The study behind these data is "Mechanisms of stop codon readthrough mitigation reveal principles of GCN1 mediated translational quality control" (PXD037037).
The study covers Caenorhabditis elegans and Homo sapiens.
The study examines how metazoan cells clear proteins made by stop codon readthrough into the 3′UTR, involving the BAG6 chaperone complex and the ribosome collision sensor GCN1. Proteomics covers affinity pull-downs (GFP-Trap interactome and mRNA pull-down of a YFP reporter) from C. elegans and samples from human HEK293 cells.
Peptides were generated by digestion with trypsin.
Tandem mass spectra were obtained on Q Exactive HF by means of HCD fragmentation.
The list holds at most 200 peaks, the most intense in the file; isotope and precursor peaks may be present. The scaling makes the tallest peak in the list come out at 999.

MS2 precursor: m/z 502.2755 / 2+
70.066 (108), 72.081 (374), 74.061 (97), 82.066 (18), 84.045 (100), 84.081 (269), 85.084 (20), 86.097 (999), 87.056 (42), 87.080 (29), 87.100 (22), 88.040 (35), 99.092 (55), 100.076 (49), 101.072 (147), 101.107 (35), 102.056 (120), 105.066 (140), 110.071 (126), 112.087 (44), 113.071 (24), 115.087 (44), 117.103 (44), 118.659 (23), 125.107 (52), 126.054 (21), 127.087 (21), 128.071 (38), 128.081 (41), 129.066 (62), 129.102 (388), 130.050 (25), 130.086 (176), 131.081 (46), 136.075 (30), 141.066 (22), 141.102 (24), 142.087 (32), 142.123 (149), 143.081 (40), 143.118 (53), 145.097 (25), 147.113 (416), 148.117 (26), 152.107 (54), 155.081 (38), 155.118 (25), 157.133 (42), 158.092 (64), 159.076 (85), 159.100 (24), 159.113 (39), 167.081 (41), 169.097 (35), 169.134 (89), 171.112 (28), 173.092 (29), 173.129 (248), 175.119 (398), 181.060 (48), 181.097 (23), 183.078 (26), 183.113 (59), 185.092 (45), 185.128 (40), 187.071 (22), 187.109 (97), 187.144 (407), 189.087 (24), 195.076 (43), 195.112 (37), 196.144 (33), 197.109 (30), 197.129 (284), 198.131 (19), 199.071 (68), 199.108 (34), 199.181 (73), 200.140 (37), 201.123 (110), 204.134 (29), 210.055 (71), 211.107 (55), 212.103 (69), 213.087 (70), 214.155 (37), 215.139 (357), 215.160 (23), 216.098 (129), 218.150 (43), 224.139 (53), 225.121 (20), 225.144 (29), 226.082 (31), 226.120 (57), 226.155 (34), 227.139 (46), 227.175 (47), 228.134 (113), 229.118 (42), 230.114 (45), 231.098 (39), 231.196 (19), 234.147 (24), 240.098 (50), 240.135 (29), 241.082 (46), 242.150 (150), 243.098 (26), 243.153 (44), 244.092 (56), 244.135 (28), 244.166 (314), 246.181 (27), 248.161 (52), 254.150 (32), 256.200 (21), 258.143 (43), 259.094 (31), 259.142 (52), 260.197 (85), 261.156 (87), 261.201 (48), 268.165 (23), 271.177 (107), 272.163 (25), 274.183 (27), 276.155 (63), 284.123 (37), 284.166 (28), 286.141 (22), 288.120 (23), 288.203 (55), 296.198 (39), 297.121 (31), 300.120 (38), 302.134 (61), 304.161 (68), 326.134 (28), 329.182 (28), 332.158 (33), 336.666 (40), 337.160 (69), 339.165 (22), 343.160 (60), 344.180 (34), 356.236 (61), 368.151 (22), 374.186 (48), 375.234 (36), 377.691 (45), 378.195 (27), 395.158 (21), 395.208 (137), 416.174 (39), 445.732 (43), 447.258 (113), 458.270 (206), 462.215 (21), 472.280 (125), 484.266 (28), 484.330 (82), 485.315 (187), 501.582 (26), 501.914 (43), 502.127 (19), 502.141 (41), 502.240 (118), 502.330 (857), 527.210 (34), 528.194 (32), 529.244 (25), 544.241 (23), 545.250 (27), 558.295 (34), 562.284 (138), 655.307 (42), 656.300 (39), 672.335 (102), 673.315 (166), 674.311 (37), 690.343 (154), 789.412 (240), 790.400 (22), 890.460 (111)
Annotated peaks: 147.113 = y(1) +K, 261.156 = y(2) +N, 447.258 = y(3) +K[+58.0055], 562.284 = y(4) +D, 690.343 = y(5) +Q, 789.412 = y(6) +V, 395.208 = y(6)^2, 890.460 = y(7) +T, 445.732 = y(7)^2, 215.139 = b(2) +LT, 129.102 = y(1)-H2O, 130.086 = y(1)-NH3, 672.335 = y(5)-H2O, 673.315 = y(5)-NH3, 336.666 = y(5)-H2O^2, 337.160 = y(5)-NH3^2, 197.129 = b(2)-H2O, 296.198 = b(3)-H2O, 187.144 = a(2), 329.182 = internal TVQ, 343.160 = internal VQD, 544.241 = internal QDK[+58.0055]N, 72.081 = V immonium, 74.061 = T immonium, 84.045 = Q-NH3 immonium, 84.081 = K-NH3 immonium, 86.097 = L/I immonium, 87.056 = N immonium, 88.040 = D immonium, 101.072 = Q immonium, 101.107 = K immonium, 85.084 = K-NH3 immonium+i, 87.100 = L/I immonium+i, 148.117 = y(1)+i, 198.131 = b(2)-H2O+i
Suggested sequence: LTVQDK[+58.0055]NK, 0.75